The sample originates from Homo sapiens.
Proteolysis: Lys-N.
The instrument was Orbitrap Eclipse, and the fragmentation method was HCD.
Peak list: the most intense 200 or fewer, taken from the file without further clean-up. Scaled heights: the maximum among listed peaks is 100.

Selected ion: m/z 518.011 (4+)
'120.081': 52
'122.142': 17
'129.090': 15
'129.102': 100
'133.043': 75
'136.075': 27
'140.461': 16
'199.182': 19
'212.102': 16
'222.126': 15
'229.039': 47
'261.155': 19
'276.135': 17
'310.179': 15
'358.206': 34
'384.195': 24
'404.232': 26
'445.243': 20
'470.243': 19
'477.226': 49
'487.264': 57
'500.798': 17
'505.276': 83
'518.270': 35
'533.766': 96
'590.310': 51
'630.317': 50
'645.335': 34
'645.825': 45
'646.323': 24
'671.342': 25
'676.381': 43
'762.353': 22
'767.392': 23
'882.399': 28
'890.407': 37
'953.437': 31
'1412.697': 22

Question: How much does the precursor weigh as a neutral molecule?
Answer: 2068.015 Da [(m/z − 1.00728) × 4].

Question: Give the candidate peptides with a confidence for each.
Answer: KQFTPC(cam)QLLADHANSPNK 99%

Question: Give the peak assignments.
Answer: b2-H2O^2+ 120.081; y1-H2O 129.102; imm. C(cam) 133.043; int. PN 212.102; y2 261.155; int. QF 276.135; y3 358.206; y7^2+ 384.195; b3 404.232; y4 445.243; y9^2+ 477.226; b4-H2O 487.264; b4 505.276; y10^2+ 533.766; y11^2+ 590.310; y6 630.317; y12-H2O^2+ 645.335; y12-NH3^2+ 645.825; y12-NH3^2+ isotope 646.323; b6 762.353; y7 767.392; y8 882.399; b7 890.407; y9 953.437

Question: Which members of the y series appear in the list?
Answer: y2, y3, y4, y6, y7, y8, y9, y10 and y11.

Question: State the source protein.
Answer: Trifunctional enzyme subunit alpha, mitochondrial (HADHA, P40939), residues 742 to 759.